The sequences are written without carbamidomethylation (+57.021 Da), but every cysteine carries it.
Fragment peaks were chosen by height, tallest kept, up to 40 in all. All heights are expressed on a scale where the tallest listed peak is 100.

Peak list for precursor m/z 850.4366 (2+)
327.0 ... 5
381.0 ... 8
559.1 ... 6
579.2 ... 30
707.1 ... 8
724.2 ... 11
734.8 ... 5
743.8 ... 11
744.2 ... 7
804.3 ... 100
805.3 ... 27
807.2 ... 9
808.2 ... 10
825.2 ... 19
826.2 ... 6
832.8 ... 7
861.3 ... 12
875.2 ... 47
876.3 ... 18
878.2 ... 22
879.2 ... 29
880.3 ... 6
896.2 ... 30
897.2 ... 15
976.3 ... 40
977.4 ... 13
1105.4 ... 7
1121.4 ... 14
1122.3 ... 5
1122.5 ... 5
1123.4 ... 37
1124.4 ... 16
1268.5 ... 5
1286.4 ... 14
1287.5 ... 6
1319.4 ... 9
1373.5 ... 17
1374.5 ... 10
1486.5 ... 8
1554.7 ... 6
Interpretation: NVLSYFTAPQPTSFK (high)
Mods: none; Theoretical neutral mass: 1698.8617 Da; Mass error: -1.8 ppm; Matched intensity: 95%; Backbone bonds with an ion: 9 of 14; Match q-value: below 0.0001; Measured neutral mass: 1698.859 Da; Order taken from the database: N1-V2, P9-Q10, P11-T12, S13-K15
Peak identities:
327.0 b3
381.0 y3
559.1 b5-18
579.2 y5
707.1 y6 or b6-17
724.2 b6
734.8 y13-18^2+
743.8 y13^2+
804.3 y7
805.3 y7 M+1
807.2 b7-18
808.2 b7-17
825.2 b7
826.2 b7 M+1
875.2 y8
876.3 y8 M+1
878.2 b8-18
879.2 b8-17
880.3 b8-17 M+1
896.2 b8
897.2 b8 M+1
976.3 y9
977.4 y9 M+1
1105.4 y10-18
1121.4 b10
1122.3 b10 M+1
1123.4 y10
1124.4 y10 M+1
1268.5 y11-18
1286.4 y11
1287.5 y11 M+1
1319.4 b12
1373.5 y12
1374.5 y12 M+1
1486.5 y13

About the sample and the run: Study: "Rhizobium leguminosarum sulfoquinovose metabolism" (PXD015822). The origin of the sample is Rhizobium cf. leguminosarum. Sample details: material: whole cell lysate; treatment: sulfoquinovose. Peptides were generated by digestion with trypsin. Setup: LTQ Orbitrap Elite, CID. Expect fragment mass errors of up to 0.5 m/z.